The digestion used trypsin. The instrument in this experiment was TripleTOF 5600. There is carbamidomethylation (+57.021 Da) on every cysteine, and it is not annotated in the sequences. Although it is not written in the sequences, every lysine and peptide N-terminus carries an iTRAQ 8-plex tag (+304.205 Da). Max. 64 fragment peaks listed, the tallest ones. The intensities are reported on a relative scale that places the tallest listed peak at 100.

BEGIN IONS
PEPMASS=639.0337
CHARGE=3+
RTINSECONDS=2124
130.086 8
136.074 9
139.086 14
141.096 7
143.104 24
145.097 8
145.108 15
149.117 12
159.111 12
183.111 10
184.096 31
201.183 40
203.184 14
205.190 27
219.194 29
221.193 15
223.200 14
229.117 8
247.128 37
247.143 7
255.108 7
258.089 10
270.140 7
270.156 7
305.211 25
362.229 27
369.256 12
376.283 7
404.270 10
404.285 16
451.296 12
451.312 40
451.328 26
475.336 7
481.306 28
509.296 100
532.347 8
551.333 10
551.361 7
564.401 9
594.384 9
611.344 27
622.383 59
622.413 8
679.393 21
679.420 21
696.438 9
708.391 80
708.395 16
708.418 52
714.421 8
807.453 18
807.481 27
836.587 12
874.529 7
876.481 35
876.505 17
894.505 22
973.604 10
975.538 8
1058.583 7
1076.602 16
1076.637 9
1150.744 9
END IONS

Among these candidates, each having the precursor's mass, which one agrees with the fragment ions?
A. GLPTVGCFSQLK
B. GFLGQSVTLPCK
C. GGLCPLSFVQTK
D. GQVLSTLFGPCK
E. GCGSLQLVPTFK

B. Count the b and y ions that match: 3 for A, 9 for B, 3 for C, 4 for D and 2 for E.

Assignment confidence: almost certain
Explained peaks: {"y1": 451.312, "y2": 611.344, "y3": 708.395, "b1": 362.229, "b2": 509.296, "b3": 622.383, "b4": 679.420, "b5": 807.453, "b6": 894.505, "b6-H2O": 876.481, "b7-H2O": 975.538, "b8-H2O": 1076.602, "a2": 481.306, "a3": 594.384, "intact tag": 305.211}